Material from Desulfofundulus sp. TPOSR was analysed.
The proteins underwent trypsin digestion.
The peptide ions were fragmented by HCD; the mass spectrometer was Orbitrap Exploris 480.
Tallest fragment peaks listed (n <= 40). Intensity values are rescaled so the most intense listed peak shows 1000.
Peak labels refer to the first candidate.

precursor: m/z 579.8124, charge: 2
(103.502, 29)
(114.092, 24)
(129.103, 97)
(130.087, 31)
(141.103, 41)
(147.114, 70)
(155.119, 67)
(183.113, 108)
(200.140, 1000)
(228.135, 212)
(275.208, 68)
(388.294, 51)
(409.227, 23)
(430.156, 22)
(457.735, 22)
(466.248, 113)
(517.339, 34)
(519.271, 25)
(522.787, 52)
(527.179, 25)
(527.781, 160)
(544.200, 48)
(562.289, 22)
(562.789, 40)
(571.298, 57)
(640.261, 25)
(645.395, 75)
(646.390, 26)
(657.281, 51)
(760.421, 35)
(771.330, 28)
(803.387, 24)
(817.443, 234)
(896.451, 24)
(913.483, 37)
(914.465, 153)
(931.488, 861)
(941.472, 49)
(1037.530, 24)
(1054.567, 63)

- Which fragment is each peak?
  y1 (147.114), y2 (275.208), y3 (388.294), y4 (517.339), y5 (645.395), y6 (760.421), y7 (817.443), y7++ (409.227), y8 (931.488), y8++ (466.248), y9++ (522.787), b2 (228.135), b7 (771.330), y1-H2O (129.103), y1-NH3 (130.087), y8-H2O (913.483), y8-NH3 (914.465), y8-NH3++ (457.735), a2 (200.140), prec-NH3++ (571.298), GDQE internal (430.156)

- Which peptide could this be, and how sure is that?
  1. NINGDQEIKK | very high, 99%

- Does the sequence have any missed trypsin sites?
  n = 1; after K9.